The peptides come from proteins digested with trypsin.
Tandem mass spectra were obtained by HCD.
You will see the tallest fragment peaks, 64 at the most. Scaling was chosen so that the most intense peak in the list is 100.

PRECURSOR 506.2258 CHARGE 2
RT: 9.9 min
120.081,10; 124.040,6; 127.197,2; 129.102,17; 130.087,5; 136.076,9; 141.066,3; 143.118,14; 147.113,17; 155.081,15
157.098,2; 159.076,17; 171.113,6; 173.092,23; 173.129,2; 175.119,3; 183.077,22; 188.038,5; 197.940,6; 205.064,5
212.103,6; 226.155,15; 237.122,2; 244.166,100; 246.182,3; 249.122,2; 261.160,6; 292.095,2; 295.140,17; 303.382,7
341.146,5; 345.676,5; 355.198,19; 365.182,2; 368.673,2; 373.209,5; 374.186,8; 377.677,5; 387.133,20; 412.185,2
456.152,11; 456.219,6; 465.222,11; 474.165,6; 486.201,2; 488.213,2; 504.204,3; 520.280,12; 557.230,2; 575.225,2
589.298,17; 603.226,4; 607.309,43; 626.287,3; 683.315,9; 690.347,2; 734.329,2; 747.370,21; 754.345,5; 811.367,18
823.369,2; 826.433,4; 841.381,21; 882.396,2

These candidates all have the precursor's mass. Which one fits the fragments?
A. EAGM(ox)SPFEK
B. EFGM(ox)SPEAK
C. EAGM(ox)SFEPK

C fits best.

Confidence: 99%
Peak assignments:
m/z 120.081: Imm-F
m/z 129.102: y1-H2O+
m/z 130.087: y1-NH3+
m/z 147.113: y1+
m/z 173.092: a2+
m/z 183.077: b2-H2O+
m/z 205.064: internal-GM(ox)
m/z 226.155: y2-H2O+
m/z 244.166: y2+
m/z 292.095: internal-GM(ox)S
m/z 341.146: b4-CH4SO+
m/z 345.676: y6-CH4SO++
m/z 355.198: y3-H2O+
m/z 368.673: y6-H2O++
m/z 373.209: y3+
m/z 377.677: y6++
m/z 387.133: b4-H2O+
m/z 474.165: b5-H2O+
m/z 520.280: y4+
m/z 589.298: y5-H2O+
m/z 607.309: y5+
m/z 690.347: y6-CH4SO+
m/z 747.370: y7-CH4SO+
m/z 754.345: y6+
m/z 811.367: y7+
m/z 882.396: y8+